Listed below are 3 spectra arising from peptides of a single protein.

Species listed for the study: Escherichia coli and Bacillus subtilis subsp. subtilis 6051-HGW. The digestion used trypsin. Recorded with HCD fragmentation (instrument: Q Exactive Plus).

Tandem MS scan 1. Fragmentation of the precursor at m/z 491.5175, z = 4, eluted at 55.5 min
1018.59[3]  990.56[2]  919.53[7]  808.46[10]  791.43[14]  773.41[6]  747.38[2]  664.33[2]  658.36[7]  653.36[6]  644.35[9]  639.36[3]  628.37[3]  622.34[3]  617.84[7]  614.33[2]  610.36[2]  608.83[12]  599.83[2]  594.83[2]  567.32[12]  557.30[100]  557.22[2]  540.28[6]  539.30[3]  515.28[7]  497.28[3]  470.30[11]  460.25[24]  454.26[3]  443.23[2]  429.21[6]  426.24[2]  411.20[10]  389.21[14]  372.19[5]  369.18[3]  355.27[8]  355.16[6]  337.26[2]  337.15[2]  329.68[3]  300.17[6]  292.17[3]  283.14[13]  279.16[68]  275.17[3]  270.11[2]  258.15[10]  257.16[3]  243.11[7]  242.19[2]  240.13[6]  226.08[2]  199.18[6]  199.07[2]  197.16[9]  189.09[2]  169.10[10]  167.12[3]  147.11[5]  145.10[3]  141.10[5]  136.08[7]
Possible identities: {"KLLDGTYKVDTATPANQK": "99%"}
Assignments: 147.11 [y1], 275.17 [y2], 389.21 [y3], 460.25 [y4], 557.30 [y5], 279.16 [y5++], 658.36 [y6], 329.68 [y6++], 747.38 [y14++], 242.19 [b2], 355.27 [b3], 470.30 [b4], 628.37 [b6], 791.43 [b7], 919.53 [b8], 1018.59 [b9], 567.32 [b10++], 617.84 [b11++], 653.36 [b12++], 257.16 [y2-H2O], 258.15 [y2-NH3], 372.19 [y3-NH3], 443.23 [y4-NH3], 540.28 [y5-NH3], 337.26 [b3-H2O], 610.36 [b6-H2O], 773.41 [b7-H2O], 608.83 [b11-H2O++], 644.35 [b12-H2O++], 141.10 [PA-CO internal], 169.10 [PA internal], 243.11 [NQ internal], 283.14 [PAN internal], 292.17 [YK internal], 411.20 [PANQ internal], 136.08 [Y immonium]

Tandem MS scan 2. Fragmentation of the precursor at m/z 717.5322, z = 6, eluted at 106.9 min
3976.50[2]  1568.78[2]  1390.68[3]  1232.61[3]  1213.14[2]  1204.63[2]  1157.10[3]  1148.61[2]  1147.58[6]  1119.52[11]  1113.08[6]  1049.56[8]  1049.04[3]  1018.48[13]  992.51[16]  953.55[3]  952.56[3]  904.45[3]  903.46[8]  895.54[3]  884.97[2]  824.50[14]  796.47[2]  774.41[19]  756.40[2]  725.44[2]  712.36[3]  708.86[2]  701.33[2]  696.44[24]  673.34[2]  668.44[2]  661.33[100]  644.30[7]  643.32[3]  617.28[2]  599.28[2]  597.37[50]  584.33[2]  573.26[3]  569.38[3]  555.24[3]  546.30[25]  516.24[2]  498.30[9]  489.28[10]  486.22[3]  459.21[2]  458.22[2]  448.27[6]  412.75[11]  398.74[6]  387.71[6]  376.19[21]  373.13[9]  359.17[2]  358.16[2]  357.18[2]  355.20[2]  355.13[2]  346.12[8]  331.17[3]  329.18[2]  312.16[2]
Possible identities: {"VRELVVQAGNTGTQDKATDLQSIQDEISALTDEIDGISNR": "99%"}
Assignments: 376.19 [y3], 489.28 [y4], 546.30 [y5], 661.33 [y6], 331.17 [y6++], 774.41 [y7], 387.71 [y7++], 903.46 [y8], 1018.48 [y9], 1119.52 [y10], 1232.61 [y11], 1390.68 [y13], 498.30 [b4], 597.37 [b5], 696.44 [b6], 824.50 [b7], 412.75 [b7++], 895.54 [b8], 448.27 [b8++], 952.56 [b9], 584.33 [b11++], 1568.78 [b15], 992.51 [b19++], 1049.04 [b20++], 1113.08 [b21++], 1213.14 [b23++], 359.17 [y3-NH3], 643.32 [y6-H2O], 644.30 [y6-NH3], 756.40 [y7-H2O], 1147.58 [b22-H2O++], 1204.63 [b23-NH3++], 569.38 [a5], 668.44 [a6], 329.18 [LQS internal], 346.12 [TDE internal], 355.13 [QDE-H2O internal], 357.18 [DLQ internal], 358.16 [DEI internal], 373.13 [QDE internal], 458.22 [TDLQ internal], 459.21 [LTDE internal], 486.22 [IQDE internal]

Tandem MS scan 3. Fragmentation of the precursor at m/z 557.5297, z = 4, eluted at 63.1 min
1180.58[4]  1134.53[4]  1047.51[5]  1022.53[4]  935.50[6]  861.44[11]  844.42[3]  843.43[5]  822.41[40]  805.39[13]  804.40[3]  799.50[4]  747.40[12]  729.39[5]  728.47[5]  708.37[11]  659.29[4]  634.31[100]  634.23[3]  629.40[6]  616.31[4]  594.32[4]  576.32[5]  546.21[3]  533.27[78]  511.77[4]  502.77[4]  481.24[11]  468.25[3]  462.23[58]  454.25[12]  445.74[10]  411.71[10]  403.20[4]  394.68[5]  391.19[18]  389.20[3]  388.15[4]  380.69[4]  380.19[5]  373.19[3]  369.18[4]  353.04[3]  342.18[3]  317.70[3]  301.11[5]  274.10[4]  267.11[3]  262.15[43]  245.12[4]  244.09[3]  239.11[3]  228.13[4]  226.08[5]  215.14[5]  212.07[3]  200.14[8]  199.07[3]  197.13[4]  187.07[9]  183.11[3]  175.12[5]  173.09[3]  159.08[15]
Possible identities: {"LEHTINNLSASGENLTAAESR": "99%"}
Assignments: 175.12 [y1], 262.15 [y2], 391.19 [y3], 462.23 [y4], 533.27 [y5], 634.31 [y6], 747.40 [y7], 861.44 [y8], 1047.51 [y10], 1134.53 [y11], 380.19 [b3], 481.24 [b4], 594.32 [b5], 708.37 [b6], 822.41 [b7], 411.71 [b7++], 935.50 [b8], 468.25 [b8++], 1022.53 [b9], 511.77 [b9++], 1180.58 [b11], 245.12 [y2-NH3], 373.19 [y3-H2O], 616.31 [y6-H2O], 729.39 [y7-H2O], 843.43 [y8-H2O], 844.42 [y8-NH3], 576.32 [b5-H2O], 804.40 [b7-H2O], 805.39 [b7-NH3], 403.20 [b7-NH3++], 502.77 [b9-H2O++], 215.14 [a2], 159.08 [SA internal], 173.09 [TA internal], 187.07 [GE internal], 200.14 [IN-CO internal], 226.08 [EN-H2O internal], 228.13 [IN internal], 239.11 [HT internal], 244.09 [EN internal], 267.11 [EH internal], 274.10 [SGE internal], 301.11 [GEN internal], 342.18 [INN internal], 388.15 [SGEN internal]

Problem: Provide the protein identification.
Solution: Flagellin (hag, P02968, Bacillus subtilis).

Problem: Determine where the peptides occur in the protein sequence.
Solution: VRELVVQAGNTGTQDKATDLQSIQDEISALTDEIDGISNR (90-129), KLLDGTYKVDTATPANQK (136-153), LEHTINNLSASGENLTAAESR (242-262).

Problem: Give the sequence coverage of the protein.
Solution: That is 79 of 304 residues, so 26%.